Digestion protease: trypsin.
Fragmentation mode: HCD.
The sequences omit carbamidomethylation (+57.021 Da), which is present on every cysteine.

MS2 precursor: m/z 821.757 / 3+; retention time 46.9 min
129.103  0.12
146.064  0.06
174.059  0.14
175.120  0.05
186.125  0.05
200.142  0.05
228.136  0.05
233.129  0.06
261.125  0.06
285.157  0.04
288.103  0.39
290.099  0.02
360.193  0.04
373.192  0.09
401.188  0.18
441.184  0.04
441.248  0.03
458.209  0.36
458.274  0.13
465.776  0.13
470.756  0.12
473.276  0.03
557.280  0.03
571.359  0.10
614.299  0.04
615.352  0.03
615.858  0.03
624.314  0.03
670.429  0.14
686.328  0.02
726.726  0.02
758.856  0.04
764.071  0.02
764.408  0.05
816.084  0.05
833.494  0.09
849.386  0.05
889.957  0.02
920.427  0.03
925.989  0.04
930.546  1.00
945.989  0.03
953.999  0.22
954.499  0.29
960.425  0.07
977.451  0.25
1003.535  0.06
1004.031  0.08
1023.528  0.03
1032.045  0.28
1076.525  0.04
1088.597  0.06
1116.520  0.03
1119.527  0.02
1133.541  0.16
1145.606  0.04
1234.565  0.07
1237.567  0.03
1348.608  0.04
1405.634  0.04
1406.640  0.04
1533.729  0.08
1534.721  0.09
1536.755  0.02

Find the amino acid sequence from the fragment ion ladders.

The 3+ precursor at m/z 821.757 corresponds to a neutral mass of 2462.249 Da.

From the C-terminus, the y series, with water plus one proton (19.018) as its origin:
y1 175.120: +156.102 = R
y ion 458.274: +283.154 = residues not identified by this step
y ion 571.359: +113.085 = L/I
y ion 670.429: +99.070 = V
y ion 833.494: +163.065 = Y
y ion 930.546: +97.052 = P
What is left from the last y ion to MH+: 1532.71 = residues not identified by this step

Reading the b ions from the N-terminus, with a proton (1.007) as the start:
b1 174.059: +173.052 = M with the terminal +42.01
b2 288.103: +114.044 = N
b3 401.188: +113.085 = L/I
b4 458.209: +57.021 = G
b5 557.280: +99.071 = V
b6 614.299: +57.019 = G
b ion 1119.527: +505.228 = residues not identified by this step
b ion 1234.565: +115.038 = D
b ion 1348.608: +114.043 = N
b ion 1405.634: +57.026 = G
b ion 1533.729: +128.095 = K

Together the steps give [+42.0106]-MNLGVG{505.228}DNGKPYVL{283.154}R, with each open stretch written as its mass. L stands for leucine or isoleucine, which have the same mass.

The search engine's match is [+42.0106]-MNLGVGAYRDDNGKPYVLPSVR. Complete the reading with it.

505.228 = AYRD (calculated 505.228)
283.154 = PSV (calculated 283.153)
Total: 2462.238 Da calculated, 2462.249 Da from the precursor.

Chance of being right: 99%
Peak annotations:
146.06  a1
174.06  b1
175.12  y1
186.13  internal GK
200.14  internal NL-CO
228.14  internal NL
233.13  internal PY-CO
261.13  internal PY
285.16  internal NLG
288.10  b2
360.19  internal PYV
373.19  a3
401.19  b3
441.18  b4-NH3
441.25  y4-NH3
458.21  b4
458.27  y4
465.78  y8++
473.28  internal PYVL
557.28  b5
571.36  y5
614.30  b6
615.35  y11++
615.86  y11++ isotope
670.43  y6
758.86  b14-NH3++
764.07  y21+++
764.41  y21+++ isotope
816.08  parent-NH3+++
833.49  y7
930.55  y8
954.00  y17++
954.50  y17++ isotope
1003.54  y18++
1004.03  y18++ isotope
1023.53  y19-NH3++
1032.05  y19++
1088.60  y20++
1119.53  b10
1145.61  y21++
1234.57  b11
1348.61  b12
1405.63  b13
1406.64  b13 isotope
1533.73  b14
1534.72  b14 isotope